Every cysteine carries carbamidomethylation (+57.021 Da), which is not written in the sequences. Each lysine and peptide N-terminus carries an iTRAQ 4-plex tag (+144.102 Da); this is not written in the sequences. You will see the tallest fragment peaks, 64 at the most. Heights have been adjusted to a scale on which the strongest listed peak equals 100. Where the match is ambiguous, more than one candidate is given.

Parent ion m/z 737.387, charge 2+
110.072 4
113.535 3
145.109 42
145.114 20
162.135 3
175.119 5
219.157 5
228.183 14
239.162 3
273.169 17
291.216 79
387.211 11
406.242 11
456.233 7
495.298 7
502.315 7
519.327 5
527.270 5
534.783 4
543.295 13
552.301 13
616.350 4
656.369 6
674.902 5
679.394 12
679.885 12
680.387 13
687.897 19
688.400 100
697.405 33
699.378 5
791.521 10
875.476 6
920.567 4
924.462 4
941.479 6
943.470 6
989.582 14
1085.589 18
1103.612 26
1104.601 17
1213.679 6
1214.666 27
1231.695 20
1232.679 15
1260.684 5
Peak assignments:
- y1 +K, 291.216
- y2 +D, 406.242
- y3 +L, 519.327
- y4 +K, 791.521
- y5 +E, 920.567
- b1 +Q, 273.169
- b2 +N, 387.211
- y6-H3PO4, 989.582
- y6-H3PO4++, 495.298
- b3-H3PO4, 456.233
- b7-H3PO4, 1085.589
- b7-H3PO4++, 543.295
- prec-H3PO4++, 688.400
- cleaved tag, 145.109
Best hit: QNS(ph)EKLDK
Confidence in the match: 0.99
Formula: C51[13C]9H105N15[15N]3O22P | Intensity explained: 50% | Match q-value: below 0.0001 | Protein match: Dedicator of cytokinesis protein 7 (Dock7, Q8R1A4) | Taxon: Mus musculus | Order not fixed by the main ion series: none

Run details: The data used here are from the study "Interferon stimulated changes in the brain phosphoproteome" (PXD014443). The sample analysed here came from Mus musculus. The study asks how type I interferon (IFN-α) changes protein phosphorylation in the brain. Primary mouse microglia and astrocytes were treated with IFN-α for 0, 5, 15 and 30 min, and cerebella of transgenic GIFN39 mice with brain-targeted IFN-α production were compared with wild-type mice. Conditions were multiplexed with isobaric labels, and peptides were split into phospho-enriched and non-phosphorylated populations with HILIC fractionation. The digestion used trypsin. Which instrument? Q Exactive.